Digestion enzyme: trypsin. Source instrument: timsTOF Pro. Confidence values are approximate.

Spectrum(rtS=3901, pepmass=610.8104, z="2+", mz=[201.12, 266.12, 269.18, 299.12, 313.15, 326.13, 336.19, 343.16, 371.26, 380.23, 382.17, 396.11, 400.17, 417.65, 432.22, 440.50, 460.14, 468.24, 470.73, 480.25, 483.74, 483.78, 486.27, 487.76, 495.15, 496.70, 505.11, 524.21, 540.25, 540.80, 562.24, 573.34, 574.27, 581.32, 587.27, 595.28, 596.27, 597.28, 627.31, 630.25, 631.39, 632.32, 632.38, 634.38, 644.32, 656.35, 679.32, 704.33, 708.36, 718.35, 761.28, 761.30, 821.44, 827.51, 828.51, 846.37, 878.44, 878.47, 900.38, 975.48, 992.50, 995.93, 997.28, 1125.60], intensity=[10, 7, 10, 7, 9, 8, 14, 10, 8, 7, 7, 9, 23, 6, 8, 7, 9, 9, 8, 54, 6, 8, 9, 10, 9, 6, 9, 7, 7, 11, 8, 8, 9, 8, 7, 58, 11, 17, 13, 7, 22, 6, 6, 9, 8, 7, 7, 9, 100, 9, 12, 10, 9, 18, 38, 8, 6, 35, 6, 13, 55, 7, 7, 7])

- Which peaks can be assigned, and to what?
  {"y4+": 480.25, "y5+": 595.28, "y6+": 708.36, "y7+": 821.44, "y8+": 878.47, "y9+": 992.50, "b3+": 343.16, "b4+": 400.17, "y9-NH3+": 975.48, "y9-H2O++": 487.76, "b3-NH3+": 326.13, "b4-H2O+": 382.17}

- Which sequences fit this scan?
  DINGLIDAFSR - 0.99

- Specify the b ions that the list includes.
  b3 and b4.

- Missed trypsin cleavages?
  None were missed.

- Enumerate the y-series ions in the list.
  y4, y5, y6, y7, y8 and y9.

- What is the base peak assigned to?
  m/z 708.36 corresponds to y6+, i.e. the last 6 residues (IDAFSR), charge 1+.